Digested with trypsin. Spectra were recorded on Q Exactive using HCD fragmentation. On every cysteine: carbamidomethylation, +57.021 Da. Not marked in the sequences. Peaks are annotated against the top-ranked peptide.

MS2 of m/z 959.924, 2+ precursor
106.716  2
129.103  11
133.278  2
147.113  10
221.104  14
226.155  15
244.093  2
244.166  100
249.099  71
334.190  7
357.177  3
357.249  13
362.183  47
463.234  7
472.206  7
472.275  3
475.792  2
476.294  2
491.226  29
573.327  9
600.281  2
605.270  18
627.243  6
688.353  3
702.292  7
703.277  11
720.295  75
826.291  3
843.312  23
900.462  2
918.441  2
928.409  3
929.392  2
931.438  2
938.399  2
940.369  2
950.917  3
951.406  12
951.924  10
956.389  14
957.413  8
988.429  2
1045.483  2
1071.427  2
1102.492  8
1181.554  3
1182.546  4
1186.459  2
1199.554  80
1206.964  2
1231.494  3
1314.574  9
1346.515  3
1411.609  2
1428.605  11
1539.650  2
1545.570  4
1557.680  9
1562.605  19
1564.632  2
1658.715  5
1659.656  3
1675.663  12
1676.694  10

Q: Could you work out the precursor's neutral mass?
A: 1917.833 Da, which is the difference m/z − 1.00728 multiplied by 2.

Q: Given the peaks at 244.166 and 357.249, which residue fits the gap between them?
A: A gap of 113.083 fits leucine or isoleucine (L/I), residue mass 113.084.

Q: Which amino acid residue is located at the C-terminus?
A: Residue: lysine (K).

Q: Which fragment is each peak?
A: [(147.113, "y1+"), (244.166, "y2+"), (357.249, "y3+"), (472.275, "y4+"), (573.327, "y5+"), (688.353, "y6+"), (931.438, "y8+"), (1045.483, "y9+"), (1102.492, "y10+"), (1199.554, "y11+"), (600.281, "y11++"), (1314.574, "y12+"), (1428.605, "y13+"), (1557.680, "y14+"), (249.099, "b2+"), (362.183, "b3+"), (491.226, "b4+"), (605.270, "b5+"), (720.295, "b6+"), (1231.494, "b11+"), (1346.515, "b12+"), (1562.605, "b14+"), (1675.663, "b15+"), (129.103, "y1-H2O+"), (226.155, "y2-H2O+"), (1181.554, "y11-H2O+"), (1182.546, "y11-NH3+"), (1411.609, "y13-NH3+"), (1539.650, "y14-H2O+"), (702.292, "b6-H2O+"), (703.277, "b6-NH3+"), (1545.570, "b14-NH3+"), (221.104, "a2+"), (334.190, "a3+"), (463.234, "a4+"), (950.917, "prec-H2O++"), (951.406, "prec-NH3++"), (244.093, "internal-EN"), (357.177, "internal-LEN"), (472.206, "internal-LEND")]

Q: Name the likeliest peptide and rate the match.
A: [-17.0265]-QHLENDPGNNEDTDIPK
Match probability: 99%

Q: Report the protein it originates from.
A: Thioredoxin-like protein 1 (TXNL1, A0A8V0Y035, Gallus gallus), residues 105 to 121 (shared; other genes: 1).